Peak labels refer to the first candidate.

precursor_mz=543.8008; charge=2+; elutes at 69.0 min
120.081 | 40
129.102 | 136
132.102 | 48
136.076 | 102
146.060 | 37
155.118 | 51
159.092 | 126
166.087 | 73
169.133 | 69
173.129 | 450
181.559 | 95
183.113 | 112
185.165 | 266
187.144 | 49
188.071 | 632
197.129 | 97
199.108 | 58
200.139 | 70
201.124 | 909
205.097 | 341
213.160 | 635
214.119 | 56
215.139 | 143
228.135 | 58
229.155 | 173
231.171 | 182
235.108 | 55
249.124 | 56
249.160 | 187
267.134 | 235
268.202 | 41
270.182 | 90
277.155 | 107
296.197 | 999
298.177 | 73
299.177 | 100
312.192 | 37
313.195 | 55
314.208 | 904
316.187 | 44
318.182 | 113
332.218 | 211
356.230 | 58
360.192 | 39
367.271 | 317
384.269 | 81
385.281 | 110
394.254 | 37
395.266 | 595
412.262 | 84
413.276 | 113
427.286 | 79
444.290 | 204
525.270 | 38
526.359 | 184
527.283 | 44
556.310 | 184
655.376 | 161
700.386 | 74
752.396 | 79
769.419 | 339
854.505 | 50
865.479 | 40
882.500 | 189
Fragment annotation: 205.097 y1 +W; 318.182 y2 +L; 356.230 b3 +KQV; 556.310 b5 +AE; 655.376 b6 +V; 769.419 b7 +N; 882.500 b8 +L; 752.396 b7-NH3; 865.479 b8-NH3; 854.505 a8; 159.092 Imm-W
Match: KQVAEVNLW (prob. 90%)
Modifications: none
Formula: C50H79N13O14
Mass error: +0.1 ppm
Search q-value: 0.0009
Neutral mass: 1085.587 Da

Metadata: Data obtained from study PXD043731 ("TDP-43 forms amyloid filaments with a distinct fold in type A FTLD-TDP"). Species sampled: Homo sapiens. Protease for the digest: chymotrypsin. Instrument: Orbitrap Eclipse, HCD.